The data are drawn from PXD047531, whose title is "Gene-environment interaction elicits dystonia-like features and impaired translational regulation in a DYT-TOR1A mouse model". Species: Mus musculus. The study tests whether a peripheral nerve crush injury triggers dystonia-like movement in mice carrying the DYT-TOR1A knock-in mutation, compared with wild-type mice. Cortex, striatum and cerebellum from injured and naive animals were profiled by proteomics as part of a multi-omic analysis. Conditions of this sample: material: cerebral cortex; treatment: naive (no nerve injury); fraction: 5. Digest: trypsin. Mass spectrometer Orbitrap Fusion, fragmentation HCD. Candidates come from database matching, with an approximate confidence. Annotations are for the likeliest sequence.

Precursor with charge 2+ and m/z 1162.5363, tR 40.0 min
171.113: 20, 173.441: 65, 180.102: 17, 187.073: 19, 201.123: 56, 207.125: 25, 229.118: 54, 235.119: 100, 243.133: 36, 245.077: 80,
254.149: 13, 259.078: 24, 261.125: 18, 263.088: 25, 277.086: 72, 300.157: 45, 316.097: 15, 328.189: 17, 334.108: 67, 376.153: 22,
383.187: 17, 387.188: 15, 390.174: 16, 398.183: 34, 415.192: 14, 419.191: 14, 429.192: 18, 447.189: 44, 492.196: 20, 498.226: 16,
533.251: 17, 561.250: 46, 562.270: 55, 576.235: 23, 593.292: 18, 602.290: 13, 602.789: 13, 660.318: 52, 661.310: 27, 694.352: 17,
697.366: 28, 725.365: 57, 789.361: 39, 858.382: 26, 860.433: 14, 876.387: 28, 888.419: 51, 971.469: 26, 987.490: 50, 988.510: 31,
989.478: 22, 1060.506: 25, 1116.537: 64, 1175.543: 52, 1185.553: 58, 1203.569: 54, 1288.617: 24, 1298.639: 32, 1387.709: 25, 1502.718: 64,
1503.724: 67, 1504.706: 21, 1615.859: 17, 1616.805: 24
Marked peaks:
a2	201.123
b2	229.118
y2-18	245.077
y2	263.088
int(IAD)	300.157
int(M[Oxidation]EG-18)	316.097
b3	328.189
int(M[Oxidation]EG)	334.108
int(DLM[Oxidation])	376.153
int(SIAD)	387.188
int(PHY)	398.183
int(ADLM[Oxidation])	447.189
int(PHYY)	561.250
b10-18^2+	593.292
b10^2+	602.290
b10^2+ M+1	602.789
int(PHYYV)	660.318
b12^2+	694.352
a6	697.366
b6	725.365
int(PHYYVE)	789.361
a7	860.433
b7	888.419
b8	987.490
b9	1116.537
b10-18	1185.553
b10	1203.569
b11-18	1298.639
b12	1387.709
b13	1502.718
b13 M+1	1503.724
Rank 1: DLVPHYYVESIADLM[Oxidation]EGLED
Confidence: confident, 99%
Monoisotopic mass: 2323.0566 Da
Precursor error: +0.6 ppm
Share of listed intensity explained: 57%
Backbone bonds with an ion: 10 of 19
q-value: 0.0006
Neutral mass: 2323.058 Da